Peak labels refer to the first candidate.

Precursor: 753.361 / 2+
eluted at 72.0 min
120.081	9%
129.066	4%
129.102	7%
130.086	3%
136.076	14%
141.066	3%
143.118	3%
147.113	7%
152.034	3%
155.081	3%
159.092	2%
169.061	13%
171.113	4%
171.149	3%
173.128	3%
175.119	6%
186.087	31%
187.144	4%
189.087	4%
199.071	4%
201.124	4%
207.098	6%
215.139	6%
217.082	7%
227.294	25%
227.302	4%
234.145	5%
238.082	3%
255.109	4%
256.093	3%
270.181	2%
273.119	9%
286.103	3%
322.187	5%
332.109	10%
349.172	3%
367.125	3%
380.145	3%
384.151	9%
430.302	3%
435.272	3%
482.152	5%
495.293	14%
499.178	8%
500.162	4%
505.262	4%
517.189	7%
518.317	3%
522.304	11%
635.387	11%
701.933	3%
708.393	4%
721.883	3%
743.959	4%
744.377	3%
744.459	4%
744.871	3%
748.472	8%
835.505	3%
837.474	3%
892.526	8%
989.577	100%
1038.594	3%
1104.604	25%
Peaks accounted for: 147.113 y_1 +K; 430.302 y_4 +LGI; 708.393 y_6 +YD; 155.081 b_2 +PG; 384.151 b_5 +GGD; 499.178 b_6 +D; 129.102 y_1-H2O; 130.086 y_1-NH3; 136.076 imm(Y); 159.092 imm(W)
Putative peptide: PGGGDDWIYDLGIK
Conf.: 75%
Precursor neutral mass: 1504.707 Da

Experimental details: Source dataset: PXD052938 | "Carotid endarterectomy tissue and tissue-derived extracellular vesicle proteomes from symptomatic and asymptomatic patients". The sample was taken from Homo sapiens. Digestion: trypsin. Spectra from Orbitrap Exploris 480, fragmentation method HCD.